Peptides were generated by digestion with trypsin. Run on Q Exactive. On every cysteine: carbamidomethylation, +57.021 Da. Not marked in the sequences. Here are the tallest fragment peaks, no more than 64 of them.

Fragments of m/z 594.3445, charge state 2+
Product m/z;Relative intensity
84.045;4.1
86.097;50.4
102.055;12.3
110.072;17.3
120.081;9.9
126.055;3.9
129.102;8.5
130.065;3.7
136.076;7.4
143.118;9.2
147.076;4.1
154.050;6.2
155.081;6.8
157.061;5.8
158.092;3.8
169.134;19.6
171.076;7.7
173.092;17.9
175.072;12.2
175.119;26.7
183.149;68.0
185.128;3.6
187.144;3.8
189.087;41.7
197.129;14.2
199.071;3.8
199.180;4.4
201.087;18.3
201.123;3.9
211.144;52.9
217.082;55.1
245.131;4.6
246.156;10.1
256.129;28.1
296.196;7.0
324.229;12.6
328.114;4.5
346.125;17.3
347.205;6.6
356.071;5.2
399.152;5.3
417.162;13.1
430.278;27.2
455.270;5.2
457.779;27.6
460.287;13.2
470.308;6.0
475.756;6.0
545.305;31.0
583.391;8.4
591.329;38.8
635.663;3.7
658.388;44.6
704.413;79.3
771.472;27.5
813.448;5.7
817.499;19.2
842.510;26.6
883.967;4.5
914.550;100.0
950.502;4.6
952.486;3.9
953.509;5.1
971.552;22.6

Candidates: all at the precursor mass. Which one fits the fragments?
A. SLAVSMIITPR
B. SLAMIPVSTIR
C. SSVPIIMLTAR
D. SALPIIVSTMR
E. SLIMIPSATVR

Choose C, SSVPIIMLTAR. b and y ions that find a matching peak: 2 for A, 2 for B, 10 for C, 1 for D and 3 for E.

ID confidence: confident, 99%
Assigned peaks: {"86.097": "immonium L/I", "147.076": "a2", "157.061": "b2-H2O", "158.092": "y1-NH3", "175.072": "b2", "175.119": "y1", "246.156": "y2", "256.129": "b3-H2O", "324.229": "internal-PII", "347.205": "y3", "455.270": "internal-PIIM", "457.779": "y8^2+", "460.287": "y4", "591.329": "y5", "704.413": "y6", "817.499": "y7", "914.550": "y8"}